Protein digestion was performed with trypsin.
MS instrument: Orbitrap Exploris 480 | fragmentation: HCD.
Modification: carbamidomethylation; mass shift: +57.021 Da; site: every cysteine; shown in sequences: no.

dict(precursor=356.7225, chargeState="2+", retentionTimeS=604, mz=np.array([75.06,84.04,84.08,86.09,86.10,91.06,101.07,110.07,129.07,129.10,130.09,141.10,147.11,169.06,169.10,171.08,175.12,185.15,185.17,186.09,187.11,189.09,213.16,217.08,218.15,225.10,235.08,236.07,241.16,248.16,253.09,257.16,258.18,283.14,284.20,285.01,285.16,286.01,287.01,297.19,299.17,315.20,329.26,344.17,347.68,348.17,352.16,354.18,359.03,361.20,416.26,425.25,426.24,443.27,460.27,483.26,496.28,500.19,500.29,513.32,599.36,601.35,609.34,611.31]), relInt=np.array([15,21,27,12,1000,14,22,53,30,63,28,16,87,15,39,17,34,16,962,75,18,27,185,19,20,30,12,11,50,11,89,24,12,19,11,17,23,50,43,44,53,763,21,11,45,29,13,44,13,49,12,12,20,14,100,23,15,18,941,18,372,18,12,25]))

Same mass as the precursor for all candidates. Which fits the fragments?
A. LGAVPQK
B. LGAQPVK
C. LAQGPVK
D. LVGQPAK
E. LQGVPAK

Choose D, LVGQPAK. Looking at matched b and y ions, we get 2 for A, 2 for B, 2 for C, 7 for D and 5 for E.

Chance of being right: 0.99
Marked peaks: immonium Q-NH3 (84.04); immonium K-NH3 (84.08); immonium L/I (86.10); immonium Q (101.07); y1-H2O (129.10); y1-NH3 (130.09); internal PA-CO (141.10); y1 (147.11); internal PA (169.10); a2 (185.17); internal GQ (186.09); b2 (213.16); y2 (218.15); internal GQP (283.14); internal VGQ (285.16); y3-H2O (297.19); y3 (315.20); internal GQPA (354.18); y4-H2O (425.25); y4-NH3 (426.24); y4 (443.27); y5-NH3 (483.26); y5 (500.29); y6 (599.36)